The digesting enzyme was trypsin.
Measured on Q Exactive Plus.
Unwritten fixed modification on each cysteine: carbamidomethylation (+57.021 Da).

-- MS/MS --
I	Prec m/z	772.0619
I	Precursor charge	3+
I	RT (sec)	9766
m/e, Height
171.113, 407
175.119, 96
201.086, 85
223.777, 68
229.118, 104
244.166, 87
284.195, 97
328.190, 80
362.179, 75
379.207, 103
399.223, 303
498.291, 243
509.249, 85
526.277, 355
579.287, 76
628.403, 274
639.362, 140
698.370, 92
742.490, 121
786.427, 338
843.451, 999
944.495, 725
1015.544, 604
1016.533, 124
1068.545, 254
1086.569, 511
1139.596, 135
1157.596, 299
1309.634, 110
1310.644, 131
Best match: AVLDVAETGTEAAAATGFIFGFR, probability 99%
Mods: none
Formula: C105H160N26O33
Monoisotopic mass: 2313.1641 Da
Neutral mass: 2313.164 Da
Assigned peaks: 171.113 b2+; 175.119 y1+; 201.086 int. AE; 229.118 int. LD; 284.195 b3+; 362.179 y3-NH3+; 379.207 y3+; 399.223 b4+; 498.291 b5+; 509.249 y4-NH3+; 526.277 y4+; 639.362 y5+; 698.370 b7+; 786.427 y6+; 843.451 y7+; 944.495 y8+; 1015.544 y9+; 1086.569 y10+; 1139.596 y11-H2O+; 1157.596 y11+